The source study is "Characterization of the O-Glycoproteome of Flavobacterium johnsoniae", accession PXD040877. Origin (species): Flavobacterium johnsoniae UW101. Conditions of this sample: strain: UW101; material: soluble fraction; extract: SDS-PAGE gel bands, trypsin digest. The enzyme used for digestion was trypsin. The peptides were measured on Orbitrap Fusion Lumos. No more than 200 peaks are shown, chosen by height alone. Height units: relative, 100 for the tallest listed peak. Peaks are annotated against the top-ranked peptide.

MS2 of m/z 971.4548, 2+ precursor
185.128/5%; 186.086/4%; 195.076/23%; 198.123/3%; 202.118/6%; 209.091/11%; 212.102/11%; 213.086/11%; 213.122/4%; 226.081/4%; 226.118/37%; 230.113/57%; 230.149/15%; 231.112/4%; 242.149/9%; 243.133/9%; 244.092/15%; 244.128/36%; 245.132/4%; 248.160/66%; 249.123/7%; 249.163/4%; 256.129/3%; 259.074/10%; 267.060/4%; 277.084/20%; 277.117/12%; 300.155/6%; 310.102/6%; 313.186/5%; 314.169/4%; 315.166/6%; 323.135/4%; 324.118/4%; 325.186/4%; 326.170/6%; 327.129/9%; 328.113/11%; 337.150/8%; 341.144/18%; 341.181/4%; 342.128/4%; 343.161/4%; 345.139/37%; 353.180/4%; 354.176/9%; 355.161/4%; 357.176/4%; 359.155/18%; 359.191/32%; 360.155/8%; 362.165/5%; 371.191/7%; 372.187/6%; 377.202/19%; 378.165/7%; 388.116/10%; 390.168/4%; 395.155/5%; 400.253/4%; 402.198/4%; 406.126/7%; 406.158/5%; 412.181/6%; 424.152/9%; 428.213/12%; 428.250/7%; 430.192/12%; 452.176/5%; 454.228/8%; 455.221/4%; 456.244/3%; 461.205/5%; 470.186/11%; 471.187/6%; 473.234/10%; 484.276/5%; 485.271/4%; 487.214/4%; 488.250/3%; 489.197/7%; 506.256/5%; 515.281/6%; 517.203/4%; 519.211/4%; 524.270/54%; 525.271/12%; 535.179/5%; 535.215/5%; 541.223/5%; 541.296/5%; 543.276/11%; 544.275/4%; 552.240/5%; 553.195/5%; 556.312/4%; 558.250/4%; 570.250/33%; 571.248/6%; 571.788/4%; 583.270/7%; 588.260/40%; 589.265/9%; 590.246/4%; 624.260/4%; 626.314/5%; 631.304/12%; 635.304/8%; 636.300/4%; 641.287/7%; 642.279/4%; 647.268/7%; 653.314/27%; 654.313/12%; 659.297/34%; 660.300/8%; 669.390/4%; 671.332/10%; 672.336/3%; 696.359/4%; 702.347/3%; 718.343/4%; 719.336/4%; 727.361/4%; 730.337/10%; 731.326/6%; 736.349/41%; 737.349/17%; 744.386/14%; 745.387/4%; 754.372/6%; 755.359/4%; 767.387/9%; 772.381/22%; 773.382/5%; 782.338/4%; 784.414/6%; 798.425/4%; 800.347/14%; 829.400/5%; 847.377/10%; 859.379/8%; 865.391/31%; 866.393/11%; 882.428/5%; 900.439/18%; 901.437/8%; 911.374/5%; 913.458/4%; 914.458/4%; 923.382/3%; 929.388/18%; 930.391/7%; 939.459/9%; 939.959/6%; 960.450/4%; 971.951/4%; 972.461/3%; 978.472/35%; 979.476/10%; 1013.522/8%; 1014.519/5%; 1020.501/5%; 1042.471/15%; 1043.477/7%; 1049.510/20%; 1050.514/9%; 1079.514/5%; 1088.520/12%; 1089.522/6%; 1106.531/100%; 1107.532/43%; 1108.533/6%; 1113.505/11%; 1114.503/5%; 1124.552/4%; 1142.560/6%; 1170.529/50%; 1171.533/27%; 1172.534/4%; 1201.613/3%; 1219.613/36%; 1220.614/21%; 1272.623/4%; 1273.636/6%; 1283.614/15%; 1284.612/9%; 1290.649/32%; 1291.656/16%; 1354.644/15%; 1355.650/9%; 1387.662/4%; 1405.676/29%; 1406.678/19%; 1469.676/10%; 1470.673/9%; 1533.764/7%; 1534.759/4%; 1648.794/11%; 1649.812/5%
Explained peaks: y2 +TK at 248.160 | y3 +E at 377.202 | y4 +F at 524.270 | y5 +E at 653.314 | y6 +M[+15.9949] at 800.347 | y7 +E at 929.388 | y8 +L at 1042.471 | y9 +A at 1113.505 | y10 +G at 1170.529 | y11 +L at 1283.614 | y12 +A at 1354.644 | y13 +D at 1469.676 | b2 +TQ at 230.113 | b3 +D at 345.139 | b4 +K at 473.234 | b5 +D at 588.260 | b6 +A at 659.297 | b7 +L at 772.381 | b8 +G at 829.400 | b9 +A at 900.439 | b10 +L at 1013.522 | b11 +E at 1142.560 | b11^2 at 571.788 | y2-18 at 230.149 | y3-18 at 359.191 | y4-18 at 506.256 | y5-18 at 635.304 | y6-64 at 736.349 | y6-18 at 782.338 | y7-64 at 865.391 | y7-18 at 911.374 | y8-64 at 978.472 | y9-64 at 1049.510 | y10-64 at 1106.531 | y11-64 at 1219.613 | y12-64 at 1290.649 | y13-64 at 1405.676 | y14-64 at 1533.764 | y15-64 at 1648.794 | b2-18 at 212.102 | b2-17 at 213.086 | b3-18 at 327.129 | b3-17 at 328.113 | b4-18 at 455.221 | b5-18 at 570.250 | b6-18 at 641.287 | b7-18 at 754.372 | b7-17 at 755.359 | b9-18 at 882.428 | b11-18 at 1124.552 | a2 at 202.118 | a6 at 631.304 | a7 at 744.386 | precursor-64^2 at 939.459 | int(AL) at 185.128 | int(ALG) at 242.149 | int(LE) at 243.133 | int(QD) at 244.092 | int(DK) at 244.128 | int(EF-28) at 249.123 | int(EM[+15.9949]-18) at 259.074 | int(EM[+15.9949]) at 277.084 | int(EF) at 277.117 | int(DAL) at 300.155 | int(ALGA) at 313.186 | int(ALE) at 314.169 | int(KDA) at 315.166 | int(DALG) at 357.176 | int(DKD) at 359.155 | int(FET-18) at 360.155 | int(GALE) at 371.191 | int(QDK) at 372.187 | int(FET) at 378.165 | int(EM[+15.9949]E-18) at 388.116 | int(LEM[+15.9949]) at 390.168 | int(EM[+15.9949]E) at 406.126 | int(EFE) at 406.158 | int(M[+15.9949]EF) at 424.152 | int(KDAL) at 428.250 | int(DKDA) at 430.192 | int(ALEM[+15.9949]) at 461.205 | int(QDKD) at 487.214 | int(LEM[+15.9949]E) at 519.211 | int(EM[+15.9949]EF) at 553.195 | int(DK) M+1 at 245.132 | y2 M+1 at 249.163 | y4 M+1 at 525.271 | b5-18 M+1 at 571.248 | b5 M+1 at 589.265 | y5 M+1 at 654.313 | b6 M+1 at 660.300 | y6-64 M+1 at 737.349 | a7 M+1 at 745.387 | b7 M+1 at 773.382 | y7-64 M+1 at 866.393 | b9 M+1 at 901.437 | y7 M+1 at 930.391 | precursor-64^2 M+1 at 939.959 | y8-64 M+1 at 979.476 | b10 M+1 at 1014.519 | y8 M+1 at 1043.477 | y9-64 M+1 at 1050.514 | y10-64 M+1 at 1107.532 | y10-64 M+2 at 1108.533 | y9 M+1 at 1114.503 | y10 M+1 at 1171.533 | y10 M+2 at 1172.534 | y11-64 M+1 at 1220.614 | y11 M+1 at 1284.612 | y12-64 M+1 at 1291.656 | y12 M+1 at 1355.650 | y13-64 M+1 at 1406.678 | y13 M+1 at 1470.673 | y14-64 M+1 at 1534.759
Rank 1: TQDKDALGALEM[+15.9949]EFETK
Match probability: 99%
Calculated mass: 1940.9037 Da | Precursor error: -4.5 ppm | Explained intensity: 76% | Cleavages seen: 14 of 16 | Protein match: DNA-directed RNA polymerase subunit beta (rpoB, A5FIJ3) | Protein positions: 910-926 | Organism: Flavobacterium johnsoniae | Neutral mass: 1940.895 Da